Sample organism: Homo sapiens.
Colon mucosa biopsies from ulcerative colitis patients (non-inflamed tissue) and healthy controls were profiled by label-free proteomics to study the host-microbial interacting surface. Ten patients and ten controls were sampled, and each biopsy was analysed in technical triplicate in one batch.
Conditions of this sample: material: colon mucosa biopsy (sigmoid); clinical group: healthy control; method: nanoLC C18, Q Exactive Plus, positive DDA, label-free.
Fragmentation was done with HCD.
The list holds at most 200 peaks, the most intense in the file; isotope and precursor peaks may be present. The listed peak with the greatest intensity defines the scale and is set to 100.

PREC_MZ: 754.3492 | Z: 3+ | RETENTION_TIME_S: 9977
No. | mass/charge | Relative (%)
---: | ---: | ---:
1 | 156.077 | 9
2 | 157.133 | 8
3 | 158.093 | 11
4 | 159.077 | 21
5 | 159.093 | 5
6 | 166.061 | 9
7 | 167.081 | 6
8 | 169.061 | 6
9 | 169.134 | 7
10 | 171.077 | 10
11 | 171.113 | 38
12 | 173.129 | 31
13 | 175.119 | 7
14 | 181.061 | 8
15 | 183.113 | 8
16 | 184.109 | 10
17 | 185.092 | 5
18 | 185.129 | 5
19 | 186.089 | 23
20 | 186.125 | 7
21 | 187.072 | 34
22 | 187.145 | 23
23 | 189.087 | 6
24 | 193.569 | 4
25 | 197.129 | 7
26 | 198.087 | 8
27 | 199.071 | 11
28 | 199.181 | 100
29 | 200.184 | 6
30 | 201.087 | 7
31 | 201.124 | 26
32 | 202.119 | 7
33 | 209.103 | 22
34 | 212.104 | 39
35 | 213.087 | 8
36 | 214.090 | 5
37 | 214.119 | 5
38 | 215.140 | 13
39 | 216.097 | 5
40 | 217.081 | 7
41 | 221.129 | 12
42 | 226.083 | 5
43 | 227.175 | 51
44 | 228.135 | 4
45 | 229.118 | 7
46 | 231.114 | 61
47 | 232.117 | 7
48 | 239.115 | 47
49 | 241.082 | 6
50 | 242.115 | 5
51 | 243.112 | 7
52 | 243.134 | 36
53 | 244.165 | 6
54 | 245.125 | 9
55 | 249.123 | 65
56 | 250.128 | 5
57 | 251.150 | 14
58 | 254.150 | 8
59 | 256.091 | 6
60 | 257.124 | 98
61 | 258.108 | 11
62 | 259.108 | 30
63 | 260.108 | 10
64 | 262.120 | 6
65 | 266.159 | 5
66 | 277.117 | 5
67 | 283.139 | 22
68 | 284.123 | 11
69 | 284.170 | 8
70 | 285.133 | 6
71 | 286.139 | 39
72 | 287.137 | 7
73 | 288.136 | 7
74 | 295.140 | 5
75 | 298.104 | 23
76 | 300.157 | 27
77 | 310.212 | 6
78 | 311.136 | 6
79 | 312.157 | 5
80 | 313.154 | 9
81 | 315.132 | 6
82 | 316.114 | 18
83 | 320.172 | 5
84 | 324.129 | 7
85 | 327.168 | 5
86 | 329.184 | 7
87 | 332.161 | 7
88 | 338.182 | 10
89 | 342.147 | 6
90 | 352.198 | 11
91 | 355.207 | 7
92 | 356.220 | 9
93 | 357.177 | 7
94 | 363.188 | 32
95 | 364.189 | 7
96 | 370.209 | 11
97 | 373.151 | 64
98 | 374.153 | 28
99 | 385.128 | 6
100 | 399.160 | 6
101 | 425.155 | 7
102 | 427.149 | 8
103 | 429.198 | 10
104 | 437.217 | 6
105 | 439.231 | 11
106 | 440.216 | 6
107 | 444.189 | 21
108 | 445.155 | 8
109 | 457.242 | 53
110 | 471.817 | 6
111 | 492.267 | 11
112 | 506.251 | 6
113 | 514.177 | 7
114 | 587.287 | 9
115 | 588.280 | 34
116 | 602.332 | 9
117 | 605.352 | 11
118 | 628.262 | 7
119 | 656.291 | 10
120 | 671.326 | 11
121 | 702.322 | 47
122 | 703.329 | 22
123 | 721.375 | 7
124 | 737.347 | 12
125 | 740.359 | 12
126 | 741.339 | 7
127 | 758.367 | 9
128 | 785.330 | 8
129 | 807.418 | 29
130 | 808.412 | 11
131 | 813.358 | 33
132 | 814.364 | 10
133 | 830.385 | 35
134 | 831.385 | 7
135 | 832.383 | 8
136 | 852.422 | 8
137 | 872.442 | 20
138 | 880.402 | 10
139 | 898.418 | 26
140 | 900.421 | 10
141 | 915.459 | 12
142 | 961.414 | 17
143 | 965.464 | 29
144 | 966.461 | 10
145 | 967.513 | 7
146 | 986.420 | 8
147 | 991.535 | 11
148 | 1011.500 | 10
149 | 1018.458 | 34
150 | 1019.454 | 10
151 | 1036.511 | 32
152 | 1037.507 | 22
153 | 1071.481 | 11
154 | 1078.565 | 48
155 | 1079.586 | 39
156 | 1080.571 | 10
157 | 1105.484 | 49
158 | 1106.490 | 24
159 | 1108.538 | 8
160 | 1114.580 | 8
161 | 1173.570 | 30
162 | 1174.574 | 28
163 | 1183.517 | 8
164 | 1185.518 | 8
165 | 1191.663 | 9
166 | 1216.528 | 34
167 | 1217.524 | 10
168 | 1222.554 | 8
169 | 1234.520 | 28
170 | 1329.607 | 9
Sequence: LLEGEESRLESGMQNMSIHT, probability 90%
Chemical formula: C92H153N27O35S2 | Monoisotopic mass: 2260.0464 Da | Precursor mass error: -9.1 ppm | Share of listed intensity explained: 36% | Bond coverage: 15 of 19 | Protein match: Keratin, type II cytoskeletal 8 (KRT8, P05787) | Protein positions: 394-413 | Protein's organism: Homo sapiens | Observed mass: 2260.026 Da | Residues the ladder does not order: G4-E6, R8-L9
Matched peaks: 199.181 is a2, 200.184 is a2 isotope, 227.175 is b2, 239.115 is y2-H2O, 257.124 is y2, 298.104 is int. EGE-H2O, 300.157 is int. LEG, 316.114 is int. EGE, 320.172 is int. SIH-H2O, 338.182 is int. SIH, 352.198 is y3-H2O, 356.220 is b3, 370.209 is y3, 374.153 is int. MQN, 429.198 is int. LEGE, 439.231 is y4-H2O, 445.155 is int. EGEE, 457.242 is y4, 588.280 is y5, 671.326 is b6, 702.322 is y6, 703.329 is y6 isotope, 740.359 is b7-H2O, 758.367 is b7, 813.358 is y7-NH3, 814.364 is y7-NH3 isotope, 830.385 is y7, 831.385 is y7 isotope, 961.414 is y8, 1018.458 is y9, 1019.454 is y9 isotope, 1071.481 is b19 2+, 1105.484 is y10, 1106.490 is y10 isotope, 1216.528 is y11-H2O, 1217.524 is y11-H2O isotope, 1234.520 is y11, 1329.607 is y12-H2O